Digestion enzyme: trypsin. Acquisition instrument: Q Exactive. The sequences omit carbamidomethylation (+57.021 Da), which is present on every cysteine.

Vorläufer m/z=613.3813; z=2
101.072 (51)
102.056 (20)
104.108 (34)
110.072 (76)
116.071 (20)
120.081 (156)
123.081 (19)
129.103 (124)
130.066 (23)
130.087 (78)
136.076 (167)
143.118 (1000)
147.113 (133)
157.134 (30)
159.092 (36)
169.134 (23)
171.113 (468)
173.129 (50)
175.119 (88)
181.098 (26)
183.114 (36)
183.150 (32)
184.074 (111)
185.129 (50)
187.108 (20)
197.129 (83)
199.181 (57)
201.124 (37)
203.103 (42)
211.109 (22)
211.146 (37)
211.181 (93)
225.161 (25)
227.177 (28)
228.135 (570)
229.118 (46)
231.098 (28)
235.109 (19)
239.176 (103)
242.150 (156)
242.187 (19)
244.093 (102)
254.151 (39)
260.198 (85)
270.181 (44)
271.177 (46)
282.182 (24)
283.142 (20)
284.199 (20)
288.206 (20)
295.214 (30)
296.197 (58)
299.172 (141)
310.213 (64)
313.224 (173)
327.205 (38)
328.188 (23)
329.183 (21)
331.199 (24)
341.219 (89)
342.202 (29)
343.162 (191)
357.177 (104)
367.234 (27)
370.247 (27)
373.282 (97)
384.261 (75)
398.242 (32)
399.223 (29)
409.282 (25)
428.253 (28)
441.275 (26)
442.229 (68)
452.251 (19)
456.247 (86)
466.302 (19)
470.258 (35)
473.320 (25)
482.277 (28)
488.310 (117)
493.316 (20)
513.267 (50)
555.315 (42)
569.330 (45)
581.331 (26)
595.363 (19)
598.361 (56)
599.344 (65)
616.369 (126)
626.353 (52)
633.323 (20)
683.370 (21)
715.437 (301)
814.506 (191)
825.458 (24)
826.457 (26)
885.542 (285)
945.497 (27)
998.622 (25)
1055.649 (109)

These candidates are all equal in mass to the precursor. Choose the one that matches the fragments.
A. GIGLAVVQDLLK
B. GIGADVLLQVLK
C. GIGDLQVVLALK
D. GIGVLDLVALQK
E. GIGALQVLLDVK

Option: A; peptide: GIGLAVVQDLLK.

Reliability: 99%
Fragment annotation: 101.072: Imm-Q, 129.103: y1-H2O, 130.087: y1-NH3, 143.118: a2, 147.113: y1, 157.134: int LA-CO, 171.113: b2, 185.129: int LA, 199.181: int LL-CO, 201.124: int DL-CO, 227.177: int LL, 228.135: b3, 229.118: int DL, 242.150: int GLA, 242.187: y2-H2O, 244.093: int QD, 260.198: y2, 270.181: int AVV, 284.199: int IGL, 313.224: a4, 327.205: int VVQ, 341.219: b4, 342.202: int DLL, 343.162: int VQD, 357.177: int QDL, 373.282: y3, 398.242: int AVVQ, 442.229: int VVQD, 456.247: int VQDL, 488.310: y4, 493.316: b6-H2O, 598.361: y5-H2O, 599.344: y5-NH3, 616.369: y5, 715.437: y6, 814.506: y7, 885.542: y8, 998.622: y9, 1055.649: y10